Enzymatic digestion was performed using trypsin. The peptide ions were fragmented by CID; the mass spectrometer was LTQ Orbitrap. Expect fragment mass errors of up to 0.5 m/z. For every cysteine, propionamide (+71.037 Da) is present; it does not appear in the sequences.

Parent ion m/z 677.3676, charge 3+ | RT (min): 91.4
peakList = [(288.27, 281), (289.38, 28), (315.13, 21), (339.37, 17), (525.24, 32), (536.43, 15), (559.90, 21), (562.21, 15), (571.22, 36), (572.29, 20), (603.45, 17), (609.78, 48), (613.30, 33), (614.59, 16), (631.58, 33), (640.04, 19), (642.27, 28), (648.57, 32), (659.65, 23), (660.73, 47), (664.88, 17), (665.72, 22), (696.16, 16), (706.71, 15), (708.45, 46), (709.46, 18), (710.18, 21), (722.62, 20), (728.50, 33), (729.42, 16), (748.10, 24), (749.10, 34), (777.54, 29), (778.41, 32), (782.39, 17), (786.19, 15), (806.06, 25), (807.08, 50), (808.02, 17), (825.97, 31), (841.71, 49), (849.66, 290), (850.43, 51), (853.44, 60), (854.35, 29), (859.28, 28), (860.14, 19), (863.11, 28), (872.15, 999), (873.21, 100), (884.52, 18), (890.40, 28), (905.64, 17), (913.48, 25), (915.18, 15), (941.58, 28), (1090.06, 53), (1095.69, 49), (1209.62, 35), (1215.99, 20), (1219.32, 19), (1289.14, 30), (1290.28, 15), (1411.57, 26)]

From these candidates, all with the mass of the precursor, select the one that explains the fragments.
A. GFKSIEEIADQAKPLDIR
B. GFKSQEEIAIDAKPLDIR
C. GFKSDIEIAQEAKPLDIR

C
b and y ions matched to peaks: 11 for A, 10 for B and 15 for C.

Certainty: confident
Interpreted peaks:
b(16)++ 872.15
y(15)++ 849.66
y(2) 288.27
y(10)++ 571.22
y(5) 613.30
b(6) 648.57
b(7) 777.54
b(16)-H2O++ 863.11
b(8) 890.40
y(8) 941.58
y(16)++ 913.48